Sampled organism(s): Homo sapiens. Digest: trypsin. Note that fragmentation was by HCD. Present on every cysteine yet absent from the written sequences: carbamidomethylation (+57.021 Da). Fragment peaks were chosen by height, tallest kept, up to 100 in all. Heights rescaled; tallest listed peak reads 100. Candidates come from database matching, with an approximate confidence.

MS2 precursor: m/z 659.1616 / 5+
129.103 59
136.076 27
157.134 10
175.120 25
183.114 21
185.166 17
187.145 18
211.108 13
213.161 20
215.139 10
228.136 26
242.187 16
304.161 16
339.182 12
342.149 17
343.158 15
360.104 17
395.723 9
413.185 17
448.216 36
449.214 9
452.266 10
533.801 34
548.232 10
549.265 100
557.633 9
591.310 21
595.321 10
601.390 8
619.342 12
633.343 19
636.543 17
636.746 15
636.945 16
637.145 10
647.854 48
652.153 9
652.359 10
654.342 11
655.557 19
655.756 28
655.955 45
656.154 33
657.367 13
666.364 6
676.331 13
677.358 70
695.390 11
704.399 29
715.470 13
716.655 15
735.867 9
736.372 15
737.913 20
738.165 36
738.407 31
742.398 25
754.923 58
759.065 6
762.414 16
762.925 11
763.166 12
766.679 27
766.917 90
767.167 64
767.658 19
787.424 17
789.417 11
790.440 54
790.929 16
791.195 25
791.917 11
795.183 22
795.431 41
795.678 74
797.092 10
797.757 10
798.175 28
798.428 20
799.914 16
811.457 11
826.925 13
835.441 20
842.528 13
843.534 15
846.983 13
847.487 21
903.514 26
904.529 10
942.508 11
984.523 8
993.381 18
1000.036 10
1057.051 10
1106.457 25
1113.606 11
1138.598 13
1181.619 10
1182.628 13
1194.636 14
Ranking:
#1 LNDSGKNWRHVYKALTLLDYLLKTGSER with an M+1 precursor | 90%
PTMs: none | Molecular formula: C148H236N42O43 | Calculated monoisotopic mass: 3289.7571 Da | Residues whose order the peaks leave open: L1-N2, S4-V11, G25-S26
Peak assignments: y5 = 549.265, y6 = 677.358, y13^2 = 754.923, y7 = 790.440, y11^2 = 647.854, p-NH3^5 iso2 = 655.955, y4 = 448.216, y9^2 = 533.801, p-NH3^5 iso3 = 656.154, y12^2 = 704.399, p-NH3^5 iso1 = 655.756, imm Y = 136.076, y8 = 903.514, b2 = 228.136, y1 = 175.120, b19^3 = 742.398, y10^2 = 591.310, y15^2 iso1 = 847.487, b14^2 = 835.441, p-NH3^5 = 655.557, y2 = 304.161, b13^2 = 799.914, b12^2 iso1 = 736.372, b3 = 343.158, b20^2 = 1194.636, b2-NH3 = 211.108, b14-NH3^2 = 826.925, y10 iso1 = 1182.628, y15^2 = 846.983, y6^2 = 339.182, y14^2 = 811.457, b11^2 = 654.342, y12-H2O^2 = 695.390, b16^2 = 942.508, y10 = 1181.619, y8^2 = 452.266, y7^2 = 395.723, b12^2 = 735.867, b8-H2O^2 = 449.214, b17^3 = 666.364